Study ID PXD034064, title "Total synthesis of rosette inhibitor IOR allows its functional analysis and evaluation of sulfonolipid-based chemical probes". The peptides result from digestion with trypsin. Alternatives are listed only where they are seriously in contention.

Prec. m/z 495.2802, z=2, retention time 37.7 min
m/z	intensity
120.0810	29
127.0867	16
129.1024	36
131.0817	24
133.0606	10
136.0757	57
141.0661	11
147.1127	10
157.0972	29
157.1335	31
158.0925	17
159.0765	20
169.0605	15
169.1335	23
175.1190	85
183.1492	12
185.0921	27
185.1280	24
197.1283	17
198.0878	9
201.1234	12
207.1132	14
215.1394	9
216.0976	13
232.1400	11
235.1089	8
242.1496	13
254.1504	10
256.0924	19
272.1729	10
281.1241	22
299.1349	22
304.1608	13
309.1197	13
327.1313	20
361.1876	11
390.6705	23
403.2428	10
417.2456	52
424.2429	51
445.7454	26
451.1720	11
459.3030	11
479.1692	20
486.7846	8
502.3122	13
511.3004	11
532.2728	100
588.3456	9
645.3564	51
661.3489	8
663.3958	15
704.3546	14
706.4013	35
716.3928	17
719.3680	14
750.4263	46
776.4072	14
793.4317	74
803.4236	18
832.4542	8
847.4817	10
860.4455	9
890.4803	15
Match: VPSGFVK(carb)GR (90%)
Mods: carbamylation on K7; Formula: C44H72N14O12; Monoisotopic mass: 988.5454 Da; Error: +0.4 ppm; Matched intensity: 26%; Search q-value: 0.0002; From protein: Uncharacterized protein (PTSG_10987, F2USD6); Position in protein: 26-34; Species: Salpingoeca rosetta; Precursor neutral mass: 988.546 Da; Order taken from the database: G4-F5
Peak annotations: 175.1190 is y1, 232.1400 is y2, 403.2428 is y3, 502.3122 is y4, 706.4013 is y6, 793.4317 is y7, 890.4803 is y8, 445.7454 is y8²⁺, 197.1283 is b2, 158.0925 is y1-NH3, 776.4072 is y7-NH3, 169.1335 is a2, 120.0810 is imm F